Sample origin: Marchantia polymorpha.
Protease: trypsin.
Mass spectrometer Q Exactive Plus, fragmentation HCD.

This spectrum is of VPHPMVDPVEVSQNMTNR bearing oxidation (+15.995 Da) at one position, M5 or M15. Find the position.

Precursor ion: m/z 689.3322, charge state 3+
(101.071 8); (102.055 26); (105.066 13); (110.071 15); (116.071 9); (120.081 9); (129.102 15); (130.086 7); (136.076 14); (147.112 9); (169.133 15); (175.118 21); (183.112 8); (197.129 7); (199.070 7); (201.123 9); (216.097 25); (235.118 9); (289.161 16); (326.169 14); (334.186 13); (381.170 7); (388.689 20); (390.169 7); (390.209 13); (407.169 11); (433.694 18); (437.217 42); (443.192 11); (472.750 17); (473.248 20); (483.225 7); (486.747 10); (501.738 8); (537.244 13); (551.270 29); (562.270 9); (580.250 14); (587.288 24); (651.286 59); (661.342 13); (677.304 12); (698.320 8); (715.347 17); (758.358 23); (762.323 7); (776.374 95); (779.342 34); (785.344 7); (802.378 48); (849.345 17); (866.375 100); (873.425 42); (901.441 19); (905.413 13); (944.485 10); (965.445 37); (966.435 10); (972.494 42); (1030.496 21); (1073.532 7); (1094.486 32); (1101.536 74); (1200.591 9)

Compatible with b7 at 776.374, y7 at 866.375 and b10 at 1101.536: M15. Not compatible: M5. The site is M15, and the peptide is written VPHPMVDPVEVSQNM(ox)TNR.

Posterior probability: 0.99
Identified fragments: Imm-Q 101.071; Imm-E 102.055; Imm-H 110.071; a2 169.133; y1 175.118; b2 197.129; internal SQ 216.097; internal PH 235.118; y2 289.161; internal PVE 326.169; b3 334.186; y6-H2O^2 381.170; b7^2 388.689; y3 390.209; y7^2 433.694; b8^2 437.217; internal PMVD 443.192; y4-CH4SO 473.248; y8^2 483.225; b9^2 486.747; y4 537.244; b10^2 551.270; y5-CH4SO 587.288; y5 651.286; b6 661.342; internal PHPMVD 677.304; y6-CH4SO 715.347; b7-H2O 758.358; y6-NH3 762.323; b7 776.374; y6 779.342; y7-CH4SO 802.378; y7-NH3 849.345; y7 866.375; b8 873.425; y8-CH4SO 901.441; y8 965.445; b9 972.494; y9 1094.486; b10 1101.536; b11 1200.591